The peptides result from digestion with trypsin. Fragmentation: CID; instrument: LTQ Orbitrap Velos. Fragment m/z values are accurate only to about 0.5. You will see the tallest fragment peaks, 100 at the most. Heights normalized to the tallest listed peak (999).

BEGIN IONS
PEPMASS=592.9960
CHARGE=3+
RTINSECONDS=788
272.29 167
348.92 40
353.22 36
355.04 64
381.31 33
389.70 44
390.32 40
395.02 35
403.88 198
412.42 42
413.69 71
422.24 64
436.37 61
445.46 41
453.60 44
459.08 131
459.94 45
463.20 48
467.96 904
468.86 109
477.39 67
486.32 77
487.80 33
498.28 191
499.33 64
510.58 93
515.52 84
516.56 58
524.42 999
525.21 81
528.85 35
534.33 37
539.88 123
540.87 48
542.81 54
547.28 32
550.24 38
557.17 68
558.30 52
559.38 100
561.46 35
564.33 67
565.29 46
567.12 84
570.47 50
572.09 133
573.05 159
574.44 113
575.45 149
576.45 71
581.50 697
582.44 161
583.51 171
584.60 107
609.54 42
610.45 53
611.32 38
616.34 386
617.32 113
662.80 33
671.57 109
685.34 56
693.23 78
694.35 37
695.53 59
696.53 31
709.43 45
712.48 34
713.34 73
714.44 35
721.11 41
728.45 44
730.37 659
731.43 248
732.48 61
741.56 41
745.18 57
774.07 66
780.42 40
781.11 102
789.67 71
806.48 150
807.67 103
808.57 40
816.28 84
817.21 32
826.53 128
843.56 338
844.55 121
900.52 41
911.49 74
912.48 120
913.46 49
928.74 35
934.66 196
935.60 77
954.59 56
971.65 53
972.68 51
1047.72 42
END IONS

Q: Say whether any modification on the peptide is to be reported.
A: No, none.

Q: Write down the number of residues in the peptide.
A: The peptide is 17 residues long.

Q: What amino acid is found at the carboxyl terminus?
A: Lysine, symbol K.

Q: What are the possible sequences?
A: KAHVQEIQINGGNVAAK, secure

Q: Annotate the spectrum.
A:
mz,ion
524.42,b9(2+)
467.96,b8(2+)
581.50,b10(2+)
730.37,y8
616.34,y7
843.56,y9
731.43,y8+i
403.88,b7(2+)
934.66,b8
806.48,b7
844.55,y9+i
617.32,y7+i
671.57,y13(2+)
559.38,y6
515.52,b9-H2O(2+)
816.28,b16(2+) or y16-H2O(2+)
486.32,y10(2+)
935.60,b8+i
564.33,b5
422.24,y9(2+)
436.37,b4
542.81,y11(2+)
547.28,b5-NH3

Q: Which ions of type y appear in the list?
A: y6, y7, y8, y9, y10, y11 and y13.

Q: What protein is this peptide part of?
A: Ribosomal_protein_L3_-_putative (LINF_320038800, A0A6L0XSA3), residues 180 to 196.